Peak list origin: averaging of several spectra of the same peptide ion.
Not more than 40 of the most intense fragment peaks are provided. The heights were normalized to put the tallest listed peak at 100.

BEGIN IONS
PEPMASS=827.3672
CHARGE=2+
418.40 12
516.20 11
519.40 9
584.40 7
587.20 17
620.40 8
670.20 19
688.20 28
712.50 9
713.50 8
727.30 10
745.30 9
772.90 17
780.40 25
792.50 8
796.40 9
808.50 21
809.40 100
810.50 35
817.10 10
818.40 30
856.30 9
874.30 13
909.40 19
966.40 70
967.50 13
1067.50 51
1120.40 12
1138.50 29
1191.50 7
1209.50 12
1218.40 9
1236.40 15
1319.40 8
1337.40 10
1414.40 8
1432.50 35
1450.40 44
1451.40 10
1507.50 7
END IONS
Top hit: DAEEAATGEC[+57.0215]TTTLGK
How sure: 99%
Mods: carbamidomethylation on C10 | Elemental formula: C65H108N18O30S | Share of listed intensity explained: 70% | Order not fixed by the main ion series: D1-E4
What each peak is:
418.40	y4
516.20	b5
519.40	y5
587.20	b6
620.40	y6
670.20	b7-H2O
688.20	b7
727.30	b8-H2O
745.30	b8
780.40	y7
818.40	parent-H2O++
856.30	b9-H2O
874.30	b9
909.40	y8
966.40	y9
967.50	y9 13C
1067.50	y10
1120.40	y11-H2O
1138.50	y11
1191.50	y12-H2O
1209.50	y12
1218.40	b12-H2O
1236.40	b12
1319.40	b13-H2O
1337.40	b13
1432.50	b14-H2O
1450.40	b14
1451.40	b14 13C
1507.50	b15

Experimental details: Taxon: Rattus norvegicus. The technique used to fragment the peptides was CID. Fragment tolerance: 0.5 m/z.